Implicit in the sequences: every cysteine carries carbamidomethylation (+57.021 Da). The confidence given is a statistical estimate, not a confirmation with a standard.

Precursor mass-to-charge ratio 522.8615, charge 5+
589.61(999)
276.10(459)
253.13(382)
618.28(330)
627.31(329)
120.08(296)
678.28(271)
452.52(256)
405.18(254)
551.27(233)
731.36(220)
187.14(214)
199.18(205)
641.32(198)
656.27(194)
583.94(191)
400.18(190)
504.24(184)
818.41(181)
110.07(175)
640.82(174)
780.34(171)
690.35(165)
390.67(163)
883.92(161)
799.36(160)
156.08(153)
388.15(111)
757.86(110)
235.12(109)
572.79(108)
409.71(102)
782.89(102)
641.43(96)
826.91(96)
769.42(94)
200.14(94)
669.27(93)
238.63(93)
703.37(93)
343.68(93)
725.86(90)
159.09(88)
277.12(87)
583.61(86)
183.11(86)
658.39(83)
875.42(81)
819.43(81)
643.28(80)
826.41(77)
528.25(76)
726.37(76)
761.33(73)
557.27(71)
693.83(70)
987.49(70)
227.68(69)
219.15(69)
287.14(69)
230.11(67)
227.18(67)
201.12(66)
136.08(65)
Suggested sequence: FEQVNLLDSNAVHHIIHDFQPH
Chance of being right: 99%
Elemental formula: C118H172N34O34 | Calculated mass: 2609.2775 Da | Cleavages seen: 16 of 21 | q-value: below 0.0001 | From protein: Methionine adenosyltransferase 2 subunit beta (MAT2B, Q9NZL9) | Position in protein: 67-88 | Organism: Homo sapiens | Observed mass: 2609.271 Da | Peptide ends: one end was not made by the enzyme | Order not shown by the fragments: F1-E2, H13-I16, F19-Q20
Identified fragments:
589.61(999) y_15+++
276.10(459) n/a
253.13(382) y_2
618.28(330) b_5
627.31(329) y_16+++
120.08(296) immonium F
678.28(271) n/a
452.52(256) n/a
405.18(254) b_3
551.27(233) y_14+++
731.36(220) b_6
187.14(214) n/a
199.18(205) int. LL-CO
641.32(198) y_10++ iso1
656.27(194) n/a
583.94(191) n/a
400.18(190) n/a
504.24(184) b_4
818.41(181) n/a
110.07(175) immonium H
640.82(174) y_10++
780.34(171) y_6
690.35(165) y_11++
390.67(163) y_6++
883.92(161) y_15++
799.36(160) n/a
156.08(153) y_1
388.15(111) b_3-NH3
757.86(110) n/a
235.12(109) y_2-H2O
572.79(108) n/a
409.71(102) n/a
782.89(102) y_13++
641.43(96) n/a
826.91(96) y_14++ iso1
769.42(94) n/a
200.14(94) n/a
669.27(93) n/a
238.63(93) n/a
703.37(93) n/a
343.68(93) n/a
725.86(90) y_12++
159.09(88) n/a
277.12(87) b_2
583.61(86) n/a
183.11(86) n/a
658.39(83) n/a
875.42(81) y_7-H2O
819.43(81) n/a
643.28(80) y_5
826.41(77) y_14++
528.25(76) y_4
726.37(76) n/a
761.33(73) n/a
557.27(71) n/a
693.83(70) n/a
987.49(70) n/a
227.68(69) n/a
219.15(69) n/a
287.14(69) n/a
230.11(67) n/a
227.18(67) int. LL
201.12(66) n/a
136.08(65) n/a

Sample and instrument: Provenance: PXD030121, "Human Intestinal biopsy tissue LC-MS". The sample comes from Homo sapiens. Sample details: material: colon biopsy tissue; clinical group: severe ulcerative colitis; treatment: none (no infliximab history). Proteins were subjected to digestion with trypsin. The spectra come from Orbitrap Exploris 480, and fragmentation was by HCD.